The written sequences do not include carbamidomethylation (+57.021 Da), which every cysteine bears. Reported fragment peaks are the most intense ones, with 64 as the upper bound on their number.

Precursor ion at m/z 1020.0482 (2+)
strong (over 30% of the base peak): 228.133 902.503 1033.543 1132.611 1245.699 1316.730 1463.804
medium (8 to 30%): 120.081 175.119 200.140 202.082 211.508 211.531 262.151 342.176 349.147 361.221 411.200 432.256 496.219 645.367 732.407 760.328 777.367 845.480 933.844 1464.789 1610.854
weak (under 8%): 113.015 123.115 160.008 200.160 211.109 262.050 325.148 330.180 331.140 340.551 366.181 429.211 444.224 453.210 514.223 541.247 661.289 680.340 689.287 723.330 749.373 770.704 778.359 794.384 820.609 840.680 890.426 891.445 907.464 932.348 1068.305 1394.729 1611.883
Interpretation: NLNSFFAIVMGLSNVAVSR
How sure: fairly confident
Runners-up: n/a
Modifications: none
Theoretical neutral mass: 2038.0670 Da
Error: +7.3 ppm
Intensity explained: 82%
Bonds covered: 16 of 18
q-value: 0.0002
Matched peaks: y11 at 1132.611; y9 at 902.503; y10 at 1033.543; y13 at 1316.730; y12 at 1245.699; y14 at 1463.804; b2 at 228.133; y14 isotope at 1464.789; y7 at 732.407; a2 at 200.140; y4 at 432.256; y8 at 845.480; b3 at 342.176; y2 at 262.151; F immonium at 120.081; y3 at 361.221; y6 at 645.367; b7-NH3 at 777.367; y1 at 175.119; b4-H2O at 411.200; y15 at 1610.854; internal-NSF at 349.147; internal-NSFF at 496.219; internal-NS at 202.082; internal-NSF-H2O at 331.140; b4 at 429.211; y15 isotope at 1611.883; b7 at 794.384; b8 at 907.464; internal-SFFA at 453.210; b7-NH3 isotope at 778.359; b13 at 1394.729; b3-NH3 at 325.148; internal-FFA at 366.181; b2-NH3 at 211.109

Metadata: Organisms in this study: Mus musculus and Rattus norvegicus. Recorded for this sample: material: brain plasma membrane-enriched fraction; genotype: TRPC1 knockout; treatment: affinity purification with anti-TRPC1 antibodies (1A+1B); extract: solubilised in ComplexioLyte CL-91. Proteolysis was carried out with trypsin.